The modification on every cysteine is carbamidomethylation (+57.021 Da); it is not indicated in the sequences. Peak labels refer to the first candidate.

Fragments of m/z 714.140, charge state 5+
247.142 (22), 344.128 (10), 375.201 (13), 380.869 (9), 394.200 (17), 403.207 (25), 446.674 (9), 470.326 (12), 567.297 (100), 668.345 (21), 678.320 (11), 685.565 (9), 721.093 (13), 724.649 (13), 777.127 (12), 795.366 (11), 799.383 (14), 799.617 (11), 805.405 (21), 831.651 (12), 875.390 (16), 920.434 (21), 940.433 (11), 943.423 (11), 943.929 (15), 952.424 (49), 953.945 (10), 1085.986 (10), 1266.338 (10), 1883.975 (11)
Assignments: 567.30 -> y5 | 668.35 -> y6 +T | 805.41 -> y7 +H | 403.21 -> y7^2+ | 920.43 -> y8 +D | 795.37 -> y15^2+ | 875.39 -> y16^2+ +C | 952.42 -> y18^2+ +PG | 247.14 -> b2 +FV | 375.20 -> b3 +Q | 394.20 -> y7-H2O^2+ | 943.42 -> y18-H2O^2+ | 344.13 -> int PMD | 943.93 -> y18-H2O^2+ isotope
Potential peptides:
1) FVQALQHEHLTCAKPGCGGPMDVIDHTPHSAR (highly likely)
Modified residues: only the fixed ones | Intensity explained: 67% | Bonds covered: 9 of 31 | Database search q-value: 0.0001 | Neutral mass: 3565.664 Da | Residues the ladder does not order: F1-V2, A4-K14, P15-G16, G18-I24, P28-R32

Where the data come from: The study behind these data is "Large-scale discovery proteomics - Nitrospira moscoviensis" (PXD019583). The sample was obtained from Nitrospira moscoviensis. Sample conditions: run type: fraction series; strain: M-1; genome: NZ_CP011801.1; material: cells; medium: NOB mineral salts medium with nitrite; setting: membrane bioreactor, steady state; extract: soluble protein fraction, high pH reversed-phase fractionated; fraction: high pH fraction 7. Enzymatic digestion was performed using trypsin. Spectra were acquired on Q Exactive.